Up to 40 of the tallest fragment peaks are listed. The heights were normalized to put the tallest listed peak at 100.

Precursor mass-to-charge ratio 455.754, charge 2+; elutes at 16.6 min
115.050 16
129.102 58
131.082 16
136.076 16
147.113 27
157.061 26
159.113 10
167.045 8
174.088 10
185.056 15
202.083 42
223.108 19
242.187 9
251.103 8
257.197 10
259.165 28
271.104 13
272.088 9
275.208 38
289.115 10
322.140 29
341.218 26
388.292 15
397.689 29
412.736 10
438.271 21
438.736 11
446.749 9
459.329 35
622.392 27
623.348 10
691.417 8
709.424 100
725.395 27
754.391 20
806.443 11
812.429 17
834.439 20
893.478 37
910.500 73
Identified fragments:
147.11  y1 +K
275.21  y2 +K
388.29  y3 +I
459.33  y4 +A
622.39  y5 +Y
709.42  y6 +S
202.08  b2 +SN
289.12  b3 +S
129.10  y1-H2O
257.20  y2-H2O
691.42  y6-H2O
806.44  y7-NH3
185.06  b2-NH3
271.10  b3-H2O
272.09  b3-NH3
174.09  a2
446.75  p-H2O^2+
910.50  p
223.11  internal SY-CO
242.19  internal IK
251.10  internal SY
322.14  internal SYA
136.08  imm Y
Putative IDs:
  SNSYAIKK (confidence 99%)
PTMs: none | Elemental formula: C40H67N11O13 | Calculated monoisotopic mass: 909.4920 Da | Intensity explained: 64% | Backbone bonds with an ion: 6 of 7 | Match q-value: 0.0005 | Precursor neutral mass: 909.493 Da | Order not shown by the fragments: S1-N2
Looks chimeric with: SAMANPPPK (2+), giving y3 341.22, y4 438.27, y6 623.35, y7 754.39

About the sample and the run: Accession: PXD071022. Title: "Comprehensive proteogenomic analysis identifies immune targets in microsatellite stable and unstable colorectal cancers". Biological source: Homo sapiens. Sample details: material: primary tumor tissue (colon); clinical group: gastrointestinal stromal tumor; extract: HLA class I peptides (W6/32 immunoprecipitation). The analysis was done without digesting the sample with a protease. The spectra were recorded on Orbitrap Ascend.